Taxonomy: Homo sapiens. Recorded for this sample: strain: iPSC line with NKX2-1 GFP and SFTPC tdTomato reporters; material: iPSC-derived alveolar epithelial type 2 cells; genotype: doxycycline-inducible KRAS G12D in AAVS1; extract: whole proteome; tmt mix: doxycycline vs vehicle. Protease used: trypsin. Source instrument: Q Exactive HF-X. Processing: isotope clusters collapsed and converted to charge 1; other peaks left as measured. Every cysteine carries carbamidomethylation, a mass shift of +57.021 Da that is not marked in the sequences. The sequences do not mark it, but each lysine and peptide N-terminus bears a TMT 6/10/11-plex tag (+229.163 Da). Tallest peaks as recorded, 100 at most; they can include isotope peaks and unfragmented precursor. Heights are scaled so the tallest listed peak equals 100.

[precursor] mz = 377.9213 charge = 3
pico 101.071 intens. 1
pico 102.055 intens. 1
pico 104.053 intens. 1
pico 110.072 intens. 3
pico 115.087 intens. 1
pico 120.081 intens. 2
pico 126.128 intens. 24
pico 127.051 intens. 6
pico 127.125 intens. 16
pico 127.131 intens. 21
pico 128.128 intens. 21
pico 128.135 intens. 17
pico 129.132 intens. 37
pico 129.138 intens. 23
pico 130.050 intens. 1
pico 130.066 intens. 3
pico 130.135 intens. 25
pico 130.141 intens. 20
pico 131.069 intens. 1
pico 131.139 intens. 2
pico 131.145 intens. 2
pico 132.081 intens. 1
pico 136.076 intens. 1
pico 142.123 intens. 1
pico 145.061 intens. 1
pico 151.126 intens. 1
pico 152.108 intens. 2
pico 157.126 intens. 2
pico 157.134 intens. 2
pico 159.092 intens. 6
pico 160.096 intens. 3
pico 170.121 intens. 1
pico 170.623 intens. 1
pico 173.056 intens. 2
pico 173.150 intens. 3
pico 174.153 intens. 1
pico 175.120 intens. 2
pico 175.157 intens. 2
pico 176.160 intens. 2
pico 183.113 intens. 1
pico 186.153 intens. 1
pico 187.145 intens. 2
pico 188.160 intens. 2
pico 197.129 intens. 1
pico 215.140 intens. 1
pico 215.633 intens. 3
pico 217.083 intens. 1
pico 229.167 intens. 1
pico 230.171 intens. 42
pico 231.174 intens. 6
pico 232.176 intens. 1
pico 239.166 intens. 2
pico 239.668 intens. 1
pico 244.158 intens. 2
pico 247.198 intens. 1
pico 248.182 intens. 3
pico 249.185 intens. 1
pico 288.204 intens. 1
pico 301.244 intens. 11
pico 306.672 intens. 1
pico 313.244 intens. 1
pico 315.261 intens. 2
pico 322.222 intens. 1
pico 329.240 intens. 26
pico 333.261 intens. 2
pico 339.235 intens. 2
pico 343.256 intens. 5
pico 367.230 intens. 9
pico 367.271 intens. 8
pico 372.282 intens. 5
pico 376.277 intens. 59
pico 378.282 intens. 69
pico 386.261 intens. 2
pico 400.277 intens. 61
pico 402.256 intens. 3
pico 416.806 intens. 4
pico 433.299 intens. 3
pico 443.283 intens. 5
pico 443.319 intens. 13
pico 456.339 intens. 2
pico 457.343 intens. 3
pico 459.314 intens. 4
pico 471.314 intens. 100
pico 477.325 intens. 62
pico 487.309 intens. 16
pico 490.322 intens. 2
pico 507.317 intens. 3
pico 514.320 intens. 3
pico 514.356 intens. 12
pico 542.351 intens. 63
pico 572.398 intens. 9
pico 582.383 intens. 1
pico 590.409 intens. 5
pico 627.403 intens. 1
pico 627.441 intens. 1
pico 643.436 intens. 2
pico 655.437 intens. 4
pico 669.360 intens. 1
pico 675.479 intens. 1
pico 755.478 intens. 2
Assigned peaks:
376.277  y1 +K
477.325  y2 +T
239.166  y2^2+
590.409  y3 +I
329.240  b1 +V
400.277  b2 +A
471.314  b3 +A
542.351  b4 +A
655.437  b5 +I
459.314  y2-H2O
572.398  y3-H2O
643.436  y4-H2O
322.222  y4-H2O^2+
301.244  a1
372.282  a2
443.319  a3
514.356  a4
627.441  a5
187.145  IT-CO internal
197.129  IT-H2O internal
215.140  IT internal
230.171  tag ion
126.128  reporter
127.125  reporter
127.131  reporter
128.128  reporter
128.135  reporter
129.132  reporter
129.138  reporter
130.135  reporter
130.141  reporter
131.139  reporter
131.145  reporter
231.174  tag ion M+1
232.176  tag ion M+2
239.668  y2^2+ M+1
Rank 1: VAAAITK
Confidence: 0.50
Runners-up: VAAALTK (0.50)
Leucine and isoleucine cannot be told apart here.
Measured neutral mass: 1130.742 Da